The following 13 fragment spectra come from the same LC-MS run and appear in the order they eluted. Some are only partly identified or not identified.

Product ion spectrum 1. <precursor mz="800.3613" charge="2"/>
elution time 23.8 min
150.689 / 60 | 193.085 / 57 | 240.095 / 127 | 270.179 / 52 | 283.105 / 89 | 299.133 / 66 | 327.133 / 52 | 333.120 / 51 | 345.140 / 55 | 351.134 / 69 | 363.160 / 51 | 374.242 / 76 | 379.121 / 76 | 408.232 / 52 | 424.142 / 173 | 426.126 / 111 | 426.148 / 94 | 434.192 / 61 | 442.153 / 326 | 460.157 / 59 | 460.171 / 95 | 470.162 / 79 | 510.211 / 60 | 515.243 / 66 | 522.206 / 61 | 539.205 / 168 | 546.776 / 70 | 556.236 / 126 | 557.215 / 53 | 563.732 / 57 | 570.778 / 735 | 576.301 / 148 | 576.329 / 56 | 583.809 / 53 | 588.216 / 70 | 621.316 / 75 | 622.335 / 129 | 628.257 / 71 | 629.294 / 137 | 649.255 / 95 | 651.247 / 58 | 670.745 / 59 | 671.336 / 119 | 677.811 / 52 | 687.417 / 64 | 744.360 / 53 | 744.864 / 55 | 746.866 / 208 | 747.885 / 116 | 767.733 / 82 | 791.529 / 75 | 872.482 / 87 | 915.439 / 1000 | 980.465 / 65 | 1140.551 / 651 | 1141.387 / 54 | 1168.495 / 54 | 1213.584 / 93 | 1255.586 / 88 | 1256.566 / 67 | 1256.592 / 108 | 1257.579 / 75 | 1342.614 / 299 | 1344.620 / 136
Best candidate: [Carbamidomethyl]-EASDPQPEEADGGLK
P(correct): 30%
Runners-up: E[Carbamidomethyl]ASDPQPEEADGGLK, 5%
Fragment ions (first sequence): 374.242 -> y4, 915.439 -> y9, 1140.551 -> y11, 570.778 -> y11 2+, 1255.586 -> y12, 1342.614 -> y13, 345.140 -> b3, 460.171 -> b4, 557.215 -> b5, 671.336 -> y7-H2O, 240.095 -> b2-H2O, 327.133 -> b3-H2O, 442.153 -> b4-H2O, 539.205 -> b5-H2O, 1256.592 -> y12 isotope

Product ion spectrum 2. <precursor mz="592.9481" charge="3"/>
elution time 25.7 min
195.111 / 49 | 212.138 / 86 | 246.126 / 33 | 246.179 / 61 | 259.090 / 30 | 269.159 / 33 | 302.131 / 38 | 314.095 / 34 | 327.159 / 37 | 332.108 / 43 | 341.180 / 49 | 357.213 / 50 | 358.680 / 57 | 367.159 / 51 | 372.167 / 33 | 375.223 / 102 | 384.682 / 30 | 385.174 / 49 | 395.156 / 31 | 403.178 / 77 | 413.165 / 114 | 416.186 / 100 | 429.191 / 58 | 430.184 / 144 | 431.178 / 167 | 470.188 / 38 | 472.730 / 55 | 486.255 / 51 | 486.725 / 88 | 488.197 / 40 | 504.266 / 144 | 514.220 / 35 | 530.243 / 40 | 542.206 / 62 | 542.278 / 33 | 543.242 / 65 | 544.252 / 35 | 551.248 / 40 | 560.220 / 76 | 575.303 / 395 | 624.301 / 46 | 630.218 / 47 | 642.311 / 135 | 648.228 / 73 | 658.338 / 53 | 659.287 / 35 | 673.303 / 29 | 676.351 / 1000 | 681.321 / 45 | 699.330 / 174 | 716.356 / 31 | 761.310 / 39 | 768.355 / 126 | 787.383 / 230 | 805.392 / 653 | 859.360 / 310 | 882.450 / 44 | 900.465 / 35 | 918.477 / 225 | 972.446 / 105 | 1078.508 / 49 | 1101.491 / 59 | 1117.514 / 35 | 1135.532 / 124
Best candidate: DTDIVDEAIYYFKAN
P(correct): 90%
Runners-up: DTDVIDEAIYYFKAN, 10%
Chemical formula: C81H117N17O28
Calculated monoisotopic mass: 1775.8254 Da
Fragment ions (first sequence): 805.392 -> y6, 918.477 -> y7, 332.108 -> b3, 544.252 -> b5, 659.287 -> b6, 859.360 -> b8, 972.446 -> b9, 1135.532 -> b10, 787.383 -> b13 2+, 314.095 -> b3-H2O, 1117.514 -> b10-H2O

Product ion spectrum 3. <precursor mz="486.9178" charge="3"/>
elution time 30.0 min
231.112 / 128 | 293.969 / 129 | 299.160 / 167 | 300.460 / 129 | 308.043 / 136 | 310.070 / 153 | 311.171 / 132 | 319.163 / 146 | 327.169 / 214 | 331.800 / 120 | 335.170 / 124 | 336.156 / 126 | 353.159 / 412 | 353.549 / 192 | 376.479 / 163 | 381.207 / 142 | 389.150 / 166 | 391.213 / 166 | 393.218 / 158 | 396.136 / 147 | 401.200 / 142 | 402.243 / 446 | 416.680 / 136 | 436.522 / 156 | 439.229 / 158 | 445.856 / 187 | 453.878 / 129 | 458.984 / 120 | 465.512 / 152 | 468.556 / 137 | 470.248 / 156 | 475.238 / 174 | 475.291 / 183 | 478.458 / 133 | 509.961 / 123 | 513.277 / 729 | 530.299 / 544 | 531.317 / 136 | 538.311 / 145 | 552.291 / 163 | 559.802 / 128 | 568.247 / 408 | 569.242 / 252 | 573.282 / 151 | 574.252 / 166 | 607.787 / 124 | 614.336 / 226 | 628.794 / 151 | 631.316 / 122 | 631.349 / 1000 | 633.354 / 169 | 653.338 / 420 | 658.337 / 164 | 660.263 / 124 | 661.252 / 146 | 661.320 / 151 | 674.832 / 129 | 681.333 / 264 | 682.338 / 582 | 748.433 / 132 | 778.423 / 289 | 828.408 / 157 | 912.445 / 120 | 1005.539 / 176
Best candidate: SQTHNIFTQAGVR
P(correct): 99%
Chemical formula: C62H99N21O20
Calculated monoisotopic mass: 1457.7375 Da
Fragment ions: 402.243 -> y4, 530.299 -> y5, 631.349 -> y6, 778.423 -> y7, 1005.539 -> y9, 568.247 -> b5, 681.333 -> b6, 828.408 -> b7, 513.277 -> y5-NH3, 614.336 -> y6-NH3, 381.207 -> y7-NH3 2+, 653.338 -> a6, 353.159 -> internal THN

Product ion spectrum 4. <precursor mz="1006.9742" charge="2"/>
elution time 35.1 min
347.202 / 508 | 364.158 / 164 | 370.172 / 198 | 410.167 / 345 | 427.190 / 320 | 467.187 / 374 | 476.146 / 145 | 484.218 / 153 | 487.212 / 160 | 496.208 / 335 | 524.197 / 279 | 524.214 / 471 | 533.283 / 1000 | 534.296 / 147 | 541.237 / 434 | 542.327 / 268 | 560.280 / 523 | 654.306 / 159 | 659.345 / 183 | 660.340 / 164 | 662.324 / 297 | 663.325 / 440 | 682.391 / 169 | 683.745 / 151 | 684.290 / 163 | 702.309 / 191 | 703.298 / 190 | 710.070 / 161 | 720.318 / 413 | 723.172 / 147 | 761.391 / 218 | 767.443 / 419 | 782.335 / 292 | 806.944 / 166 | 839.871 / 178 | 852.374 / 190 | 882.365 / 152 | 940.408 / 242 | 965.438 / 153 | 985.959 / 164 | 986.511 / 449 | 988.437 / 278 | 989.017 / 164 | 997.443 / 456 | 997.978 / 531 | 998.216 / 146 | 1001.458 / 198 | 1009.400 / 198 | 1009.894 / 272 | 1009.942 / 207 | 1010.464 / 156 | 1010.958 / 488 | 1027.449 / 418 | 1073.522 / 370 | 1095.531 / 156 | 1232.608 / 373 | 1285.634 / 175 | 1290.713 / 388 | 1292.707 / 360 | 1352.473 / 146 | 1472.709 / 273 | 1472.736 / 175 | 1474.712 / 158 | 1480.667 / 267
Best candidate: [Carbamidomethyl]-GPSAGGGPGSGTSPQVEWTAR
P(correct): 75%
Fragment ions: 347.202 -> y3, 533.283 -> y4, 662.324 -> y5, 761.391 -> y6, 986.511 -> y8, 1073.522 -> y9, 1472.709 -> y14, 370.172 -> b4, 427.190 -> b5, 484.218 -> b6, 541.237 -> b7, 782.335 -> b10, 940.408 -> b12, 1027.449 -> b13, 1480.667 -> b17, 997.978 -> parent-H2O 2+, 487.212 -> internal PGSGTS

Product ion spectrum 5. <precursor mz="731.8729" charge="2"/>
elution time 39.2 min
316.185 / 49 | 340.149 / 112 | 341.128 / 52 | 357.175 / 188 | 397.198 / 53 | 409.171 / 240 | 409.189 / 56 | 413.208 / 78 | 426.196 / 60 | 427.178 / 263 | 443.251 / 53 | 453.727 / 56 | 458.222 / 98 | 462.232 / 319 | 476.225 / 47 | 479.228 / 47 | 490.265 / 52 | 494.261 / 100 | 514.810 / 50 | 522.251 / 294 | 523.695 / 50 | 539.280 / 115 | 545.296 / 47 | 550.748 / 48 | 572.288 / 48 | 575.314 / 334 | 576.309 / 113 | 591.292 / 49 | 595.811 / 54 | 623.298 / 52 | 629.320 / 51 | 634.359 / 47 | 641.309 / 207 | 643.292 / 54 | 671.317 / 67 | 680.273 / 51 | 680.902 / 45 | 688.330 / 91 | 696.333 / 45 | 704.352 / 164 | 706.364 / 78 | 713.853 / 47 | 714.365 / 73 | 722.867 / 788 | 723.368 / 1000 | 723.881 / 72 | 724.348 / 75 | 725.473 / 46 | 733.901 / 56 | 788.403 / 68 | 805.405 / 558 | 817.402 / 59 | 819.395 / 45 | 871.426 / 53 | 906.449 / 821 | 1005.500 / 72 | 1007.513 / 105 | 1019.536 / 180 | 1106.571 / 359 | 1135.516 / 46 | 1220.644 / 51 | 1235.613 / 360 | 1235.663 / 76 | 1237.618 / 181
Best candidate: QVESLTTELSAER
P(correct): 99%
Chemical formula: C60H103N17O25
Calculated monoisotopic mass: 1461.7311 Da
Fragment ions: 462.232 -> y4, 575.314 -> y5, 704.352 -> y6, 805.405 -> y7, 906.449 -> y8, 453.727 -> y8 2+, 1019.536 -> y9, 1106.571 -> y10, 1235.613 -> y11, 357.175 -> b3, 340.149 -> b3-NH3, 426.196 -> b4-H2O, 427.178 -> b4-NH3, 539.280 -> b5-H2O, 641.309 -> b6-NH3, 722.867 -> parent-H2O 2+, 723.368 -> parent-NH3 2+, 316.185 -> internal LTT

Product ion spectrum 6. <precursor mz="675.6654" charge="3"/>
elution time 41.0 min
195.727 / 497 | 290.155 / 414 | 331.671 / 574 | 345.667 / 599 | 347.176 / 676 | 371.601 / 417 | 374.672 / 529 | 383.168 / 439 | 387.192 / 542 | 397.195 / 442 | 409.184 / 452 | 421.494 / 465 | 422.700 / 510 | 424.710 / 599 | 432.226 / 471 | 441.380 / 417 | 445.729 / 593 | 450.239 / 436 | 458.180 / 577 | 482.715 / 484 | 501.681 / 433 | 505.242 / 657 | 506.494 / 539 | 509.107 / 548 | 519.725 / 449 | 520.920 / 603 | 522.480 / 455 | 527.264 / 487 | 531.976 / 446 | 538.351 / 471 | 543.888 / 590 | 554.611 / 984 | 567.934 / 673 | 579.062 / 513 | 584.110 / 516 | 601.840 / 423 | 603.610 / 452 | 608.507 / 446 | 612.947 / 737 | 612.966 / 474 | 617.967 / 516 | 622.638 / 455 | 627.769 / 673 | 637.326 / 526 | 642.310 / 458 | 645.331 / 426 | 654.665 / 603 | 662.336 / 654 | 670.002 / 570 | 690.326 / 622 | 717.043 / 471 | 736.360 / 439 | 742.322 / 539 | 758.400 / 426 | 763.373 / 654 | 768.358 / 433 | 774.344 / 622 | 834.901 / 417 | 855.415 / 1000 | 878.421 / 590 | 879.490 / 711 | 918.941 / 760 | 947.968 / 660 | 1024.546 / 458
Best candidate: TGISHGHTVYVVHDGFEGL
P(correct): 50%
Fragment ions: 774.344 -> y7, 690.326 -> b7, 345.667 -> b7 2+, 445.729 -> b9 2+, 527.264 -> b10 2+, 918.941 -> b17 2+, 855.415 -> y8-H2O, 387.192 -> b8-H2O 2+, 662.336 -> a7, 670.002 -> parent-NH3 3+

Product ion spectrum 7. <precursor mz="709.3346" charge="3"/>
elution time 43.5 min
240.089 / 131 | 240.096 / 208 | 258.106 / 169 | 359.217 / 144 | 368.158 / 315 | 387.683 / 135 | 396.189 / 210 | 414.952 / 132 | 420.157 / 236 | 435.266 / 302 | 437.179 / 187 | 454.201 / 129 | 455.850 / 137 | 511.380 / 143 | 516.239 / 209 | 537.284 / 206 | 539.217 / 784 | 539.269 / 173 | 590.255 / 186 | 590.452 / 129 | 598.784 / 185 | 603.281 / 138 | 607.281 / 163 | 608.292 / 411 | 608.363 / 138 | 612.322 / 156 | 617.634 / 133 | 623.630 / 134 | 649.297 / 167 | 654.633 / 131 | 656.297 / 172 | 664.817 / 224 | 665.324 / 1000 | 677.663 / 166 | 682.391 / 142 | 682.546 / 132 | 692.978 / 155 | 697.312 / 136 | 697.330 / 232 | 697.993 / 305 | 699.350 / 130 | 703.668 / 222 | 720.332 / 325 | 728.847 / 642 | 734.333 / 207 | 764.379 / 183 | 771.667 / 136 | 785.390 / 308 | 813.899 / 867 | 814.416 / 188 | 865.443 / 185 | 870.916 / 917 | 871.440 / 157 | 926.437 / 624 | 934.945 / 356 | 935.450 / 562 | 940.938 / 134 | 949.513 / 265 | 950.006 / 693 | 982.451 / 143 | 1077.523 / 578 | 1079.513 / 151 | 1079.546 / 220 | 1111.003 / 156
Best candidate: EQQNGLQNHPDTVDDLFR
P(correct): 99%
Chemical formula: C89H136N28O33
Calculated monoisotopic mass: 2124.9825 Da
Fragment ions: 435.266 -> y3, 665.324 -> y5, 764.379 -> y6, 865.443 -> y7, 1077.523 -> y9, 539.269 -> y9 2+, 664.817 -> y11 2+, 728.847 -> y12 2+, 785.390 -> y13 2+, 813.899 -> y14 2+, 870.916 -> y15 2+, 934.945 -> y16 2+, 258.106 -> b2, 598.784 -> y10-H2O 2+, 656.297 -> y11-NH3 2+, 720.332 -> y12-NH3 2+, 926.437 -> y16-NH3 2+, 240.096 -> b2-H2O, 368.158 -> b3-H2O, 539.217 -> b5-H2O, 516.239 -> b9-H2O 2+, 703.668 -> parent-NH3 3+, 935.450 -> y16 2+ isotope

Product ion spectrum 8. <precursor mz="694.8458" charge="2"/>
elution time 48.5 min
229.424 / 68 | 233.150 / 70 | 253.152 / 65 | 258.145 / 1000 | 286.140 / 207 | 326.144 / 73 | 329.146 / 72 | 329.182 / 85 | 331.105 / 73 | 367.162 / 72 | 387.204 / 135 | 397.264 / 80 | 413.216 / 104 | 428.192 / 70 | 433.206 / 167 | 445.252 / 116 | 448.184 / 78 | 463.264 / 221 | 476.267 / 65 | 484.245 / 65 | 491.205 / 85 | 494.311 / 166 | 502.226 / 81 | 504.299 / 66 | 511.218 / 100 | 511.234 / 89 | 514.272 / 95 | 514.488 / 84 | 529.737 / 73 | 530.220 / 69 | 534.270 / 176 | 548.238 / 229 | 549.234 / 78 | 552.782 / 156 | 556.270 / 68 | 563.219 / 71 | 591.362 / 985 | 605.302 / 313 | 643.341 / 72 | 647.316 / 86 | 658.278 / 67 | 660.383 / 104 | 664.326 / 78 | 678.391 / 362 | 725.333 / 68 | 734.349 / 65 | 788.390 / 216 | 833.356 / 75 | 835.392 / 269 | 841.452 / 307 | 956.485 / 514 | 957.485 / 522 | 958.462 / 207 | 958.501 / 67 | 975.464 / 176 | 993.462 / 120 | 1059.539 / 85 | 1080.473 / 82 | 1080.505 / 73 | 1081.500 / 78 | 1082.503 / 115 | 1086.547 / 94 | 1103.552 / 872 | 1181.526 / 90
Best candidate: [Carbamidomethyl]-DLFDYSPPLHK
P(correct): 65%
Fragment ions: 494.311 -> y4, 591.362 -> y5, 678.391 -> y6, 841.452 -> y7, 956.485 -> y8, 1103.552 -> y9, 286.140 -> b2, 433.206 -> b3, 548.238 -> b4, 660.383 -> y6-H2O, 1086.547 -> y9-NH3, 530.220 -> b4-H2O, 258.145 -> a2, 957.485 -> y8 isotope

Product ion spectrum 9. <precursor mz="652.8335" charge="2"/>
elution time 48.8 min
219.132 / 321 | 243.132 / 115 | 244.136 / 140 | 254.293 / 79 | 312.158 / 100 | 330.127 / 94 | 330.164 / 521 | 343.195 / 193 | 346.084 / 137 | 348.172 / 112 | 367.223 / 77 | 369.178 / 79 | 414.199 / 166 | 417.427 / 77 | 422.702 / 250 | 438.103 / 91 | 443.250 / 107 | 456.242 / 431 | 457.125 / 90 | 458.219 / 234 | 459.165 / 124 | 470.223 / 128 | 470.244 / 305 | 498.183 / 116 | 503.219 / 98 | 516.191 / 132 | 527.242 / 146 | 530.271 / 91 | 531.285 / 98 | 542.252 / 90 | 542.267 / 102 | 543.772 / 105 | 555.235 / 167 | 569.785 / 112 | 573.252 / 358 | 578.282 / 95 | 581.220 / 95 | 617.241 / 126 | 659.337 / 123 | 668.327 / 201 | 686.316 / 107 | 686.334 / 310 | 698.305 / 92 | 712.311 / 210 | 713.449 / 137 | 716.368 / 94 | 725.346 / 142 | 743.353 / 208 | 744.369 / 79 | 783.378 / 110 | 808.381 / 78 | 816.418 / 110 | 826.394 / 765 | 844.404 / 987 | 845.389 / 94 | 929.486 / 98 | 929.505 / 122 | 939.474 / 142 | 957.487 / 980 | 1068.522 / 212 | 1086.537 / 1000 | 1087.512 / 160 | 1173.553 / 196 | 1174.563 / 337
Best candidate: KVDDDLGTIESL
P(correct): 99%
Chemical formula: C55H93N13O23
Calculated monoisotopic mass: 1303.6507 Da
Fragment ions: 219.132 -> y2, 348.172 -> y3, 343.195 -> b3, 458.219 -> b4, 573.252 -> b5, 686.334 -> b6, 743.353 -> b7, 844.404 -> b8, 422.702 -> b8 2+, 957.487 -> b9, 1086.537 -> b10, 543.772 -> b10 2+, 1173.553 -> b11, 330.164 -> y3-H2O, 443.250 -> y4-H2O, 555.235 -> b5-H2O, 668.327 -> b6-H2O, 725.346 -> b7-H2O, 826.394 -> b8-H2O, 414.199 -> b8-NH3 2+, 939.474 -> b9-H2O, 470.244 -> b9-H2O 2+, 1068.522 -> b10-H2O, 578.282 -> b11-H2O 2+, 929.486 -> a9, 243.132 -> internal IE, 330.127 -> internal VDD, 346.084 -> internal DDD

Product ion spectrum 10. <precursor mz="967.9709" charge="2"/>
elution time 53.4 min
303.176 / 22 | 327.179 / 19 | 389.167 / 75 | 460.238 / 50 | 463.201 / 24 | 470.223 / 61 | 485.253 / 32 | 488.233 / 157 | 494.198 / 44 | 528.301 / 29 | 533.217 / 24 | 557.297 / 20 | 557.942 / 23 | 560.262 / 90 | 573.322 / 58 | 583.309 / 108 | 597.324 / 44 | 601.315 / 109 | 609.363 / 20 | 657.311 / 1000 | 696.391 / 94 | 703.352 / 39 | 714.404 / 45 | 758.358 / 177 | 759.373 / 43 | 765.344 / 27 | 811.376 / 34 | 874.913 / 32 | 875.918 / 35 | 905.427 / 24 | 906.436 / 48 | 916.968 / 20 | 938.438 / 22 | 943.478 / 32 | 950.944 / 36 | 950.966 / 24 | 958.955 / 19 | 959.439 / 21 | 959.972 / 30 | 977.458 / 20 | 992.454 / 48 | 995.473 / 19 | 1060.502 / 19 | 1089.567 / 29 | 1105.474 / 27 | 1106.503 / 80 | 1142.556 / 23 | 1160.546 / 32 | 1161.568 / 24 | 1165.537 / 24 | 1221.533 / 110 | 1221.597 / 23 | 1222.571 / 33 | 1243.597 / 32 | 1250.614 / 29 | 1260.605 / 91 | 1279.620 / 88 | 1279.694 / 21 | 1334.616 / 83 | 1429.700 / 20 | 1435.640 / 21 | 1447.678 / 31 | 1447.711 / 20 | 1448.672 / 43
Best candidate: SVSDVLLDNSFTPPC[Carbamidomethyl]QR
P(correct): 99%
Chemical formula: C82H131N23O29S
Calculated monoisotopic mass: 1933.9204 Da
Fragment ions: 303.176 -> y2, 463.201 -> y3, 560.262 -> y4, 657.311 -> y5, 758.358 -> y6, 905.427 -> y7, 992.454 -> y8, 1106.503 -> y9, 1221.533 -> y10, 1334.616 -> y11, 1447.711 -> y12, 874.913 -> y15 2+, 389.167 -> b4, 488.233 -> b5, 601.315 -> b6, 714.404 -> b7, 943.478 -> b9, 1429.700 -> y12-H2O, 470.223 -> b5-H2O, 583.309 -> b6-H2O, 696.391 -> b7-H2O, 1160.546 -> b11-NH3, 1260.605 -> b12-H2O, 460.238 -> a5, 573.322 -> a6, 958.955 -> parent-H2O 2+, 959.439 -> parent-NH3 2+

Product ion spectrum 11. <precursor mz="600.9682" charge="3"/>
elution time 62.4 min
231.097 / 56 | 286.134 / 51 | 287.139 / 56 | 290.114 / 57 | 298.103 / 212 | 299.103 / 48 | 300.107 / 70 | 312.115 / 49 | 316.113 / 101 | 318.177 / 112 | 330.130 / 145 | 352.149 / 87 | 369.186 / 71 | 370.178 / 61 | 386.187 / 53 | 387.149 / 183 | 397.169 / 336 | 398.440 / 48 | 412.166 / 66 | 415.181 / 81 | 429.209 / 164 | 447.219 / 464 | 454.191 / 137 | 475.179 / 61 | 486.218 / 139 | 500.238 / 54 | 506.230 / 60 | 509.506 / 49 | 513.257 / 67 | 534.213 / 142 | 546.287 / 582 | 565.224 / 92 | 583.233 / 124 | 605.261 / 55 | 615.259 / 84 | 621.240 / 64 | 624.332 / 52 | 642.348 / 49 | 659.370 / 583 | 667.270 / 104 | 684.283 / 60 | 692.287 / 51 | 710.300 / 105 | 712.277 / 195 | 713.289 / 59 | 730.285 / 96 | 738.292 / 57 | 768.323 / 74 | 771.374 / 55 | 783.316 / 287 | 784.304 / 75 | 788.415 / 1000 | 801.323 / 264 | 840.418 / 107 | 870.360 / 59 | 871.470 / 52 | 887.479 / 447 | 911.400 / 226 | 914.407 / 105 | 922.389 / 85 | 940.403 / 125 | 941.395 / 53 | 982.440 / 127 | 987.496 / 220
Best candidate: EE[Carbamidomethyl]VGEEAIVELVENGK
P(correct): 25%
Runners-up: E[Carbamidomethyl]EVGEEAIVELVENGK, 25%; [Carbamidomethyl]-EEVGEEAIVELVENGK, 20%
Fragment ions (first sequence): 318.177 -> y3, 447.219 -> y4, 546.287 -> y5, 659.370 -> y6, 788.415 -> y7, 887.479 -> y8, 316.113 -> b2, 415.181 -> b3, 730.285 -> b6, 801.323 -> b7, 914.407 -> b8, 429.209 -> y4-H2O, 642.348 -> y6-NH3, 298.103 -> b2-H2O, 397.169 -> b3-H2O, 454.191 -> b4-H2O, 583.233 -> b5-H2O, 712.277 -> b6-H2O, 783.316 -> b7-H2O, 330.130 -> internal EEA, 387.149 -> internal GEEA

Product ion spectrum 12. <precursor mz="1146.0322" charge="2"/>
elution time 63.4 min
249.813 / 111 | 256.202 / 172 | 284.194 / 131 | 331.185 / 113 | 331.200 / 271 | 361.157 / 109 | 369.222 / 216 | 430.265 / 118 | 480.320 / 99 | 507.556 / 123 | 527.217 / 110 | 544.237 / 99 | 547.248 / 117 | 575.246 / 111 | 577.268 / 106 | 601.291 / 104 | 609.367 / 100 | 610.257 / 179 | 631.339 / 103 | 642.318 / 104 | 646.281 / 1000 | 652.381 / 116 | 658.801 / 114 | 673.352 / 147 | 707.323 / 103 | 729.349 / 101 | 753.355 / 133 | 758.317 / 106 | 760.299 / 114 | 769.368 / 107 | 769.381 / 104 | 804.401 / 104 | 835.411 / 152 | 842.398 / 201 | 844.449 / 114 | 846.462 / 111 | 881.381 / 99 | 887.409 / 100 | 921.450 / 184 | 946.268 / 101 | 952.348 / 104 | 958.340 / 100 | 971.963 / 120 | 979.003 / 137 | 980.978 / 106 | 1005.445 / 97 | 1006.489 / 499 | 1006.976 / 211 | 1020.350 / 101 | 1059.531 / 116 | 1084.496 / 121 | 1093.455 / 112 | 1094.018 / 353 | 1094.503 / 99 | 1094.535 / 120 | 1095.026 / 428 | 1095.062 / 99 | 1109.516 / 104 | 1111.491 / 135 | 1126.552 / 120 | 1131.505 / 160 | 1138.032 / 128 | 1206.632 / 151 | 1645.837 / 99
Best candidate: TGTWEAPVDSSTSGLEQDVAQL
P(correct): 90%
Chemical formula: C97H151N25O39
Calculated monoisotopic mass: 2290.0601 Da
Fragment ions: 331.200 -> y3, 430.265 -> y4, 673.352 -> y6, 1059.531 -> y10, 575.246 -> b5, 646.281 -> b6, 842.398 -> b8, 1131.505 -> b11, 547.248 -> a5

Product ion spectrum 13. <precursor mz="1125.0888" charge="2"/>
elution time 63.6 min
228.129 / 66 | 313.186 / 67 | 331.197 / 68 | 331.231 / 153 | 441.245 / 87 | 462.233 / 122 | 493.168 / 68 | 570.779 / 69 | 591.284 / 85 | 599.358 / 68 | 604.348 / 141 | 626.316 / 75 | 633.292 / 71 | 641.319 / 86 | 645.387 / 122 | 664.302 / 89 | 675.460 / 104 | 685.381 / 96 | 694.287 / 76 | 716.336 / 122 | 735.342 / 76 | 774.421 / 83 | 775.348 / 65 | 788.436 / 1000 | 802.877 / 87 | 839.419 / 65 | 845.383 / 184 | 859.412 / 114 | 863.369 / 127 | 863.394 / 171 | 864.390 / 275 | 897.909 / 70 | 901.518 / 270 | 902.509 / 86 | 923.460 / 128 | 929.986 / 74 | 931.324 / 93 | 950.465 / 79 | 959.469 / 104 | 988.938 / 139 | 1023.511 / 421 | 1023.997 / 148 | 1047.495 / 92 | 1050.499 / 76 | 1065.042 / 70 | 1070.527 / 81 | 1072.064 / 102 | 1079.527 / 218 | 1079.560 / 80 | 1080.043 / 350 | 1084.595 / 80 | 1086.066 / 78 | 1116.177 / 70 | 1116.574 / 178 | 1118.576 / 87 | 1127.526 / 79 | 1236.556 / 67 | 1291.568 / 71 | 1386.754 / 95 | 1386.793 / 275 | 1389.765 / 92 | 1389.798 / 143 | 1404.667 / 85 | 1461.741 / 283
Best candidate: [Carbamidomethyl]-LGYAGNTEPQFIIPSC[Carbamidomethyl]IAIK
P(correct): 35%
Fragment ions: 331.231 -> y3, 604.348 -> y5, 788.436 -> y7, 901.518 -> y8, 1386.793 -> y12, 929.986 -> y17 2+, 462.233 -> b4, 633.292 -> b6, 863.394 -> b8, 1461.741 -> b13, 685.381 -> y12-NH3 2+, 716.336 -> b7-H2O, 845.383 -> b8-H2O, 1116.574 -> parent-NH3 2+, 599.358 -> internal PQFII

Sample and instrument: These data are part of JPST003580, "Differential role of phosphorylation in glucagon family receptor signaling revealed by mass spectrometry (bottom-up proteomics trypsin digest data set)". Species: Homo sapiens. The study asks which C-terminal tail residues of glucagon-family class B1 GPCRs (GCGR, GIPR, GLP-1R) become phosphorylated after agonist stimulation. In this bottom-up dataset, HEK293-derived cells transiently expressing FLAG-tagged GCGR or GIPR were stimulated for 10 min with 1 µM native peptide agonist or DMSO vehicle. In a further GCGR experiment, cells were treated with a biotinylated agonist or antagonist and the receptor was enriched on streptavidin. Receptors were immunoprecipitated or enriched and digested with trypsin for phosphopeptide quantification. FreeStyle 293-F lysates; anti-FLAG (or streptavidin) enrichment on AssayMap Bravo; reduction, alkylation, trypsin/Lys-C digest; nanoElute C18 80 min gradient on timsTOF Pro, DDA-PASEF and DIA-PASEF; Mascot search and Skyline quantification. Experimental condition: strain: FreeStyle 293-F; material: cells; treatment: glucagon (1-29); dose: 1 µM; time: 10 min. Protein cleavage by trypsin.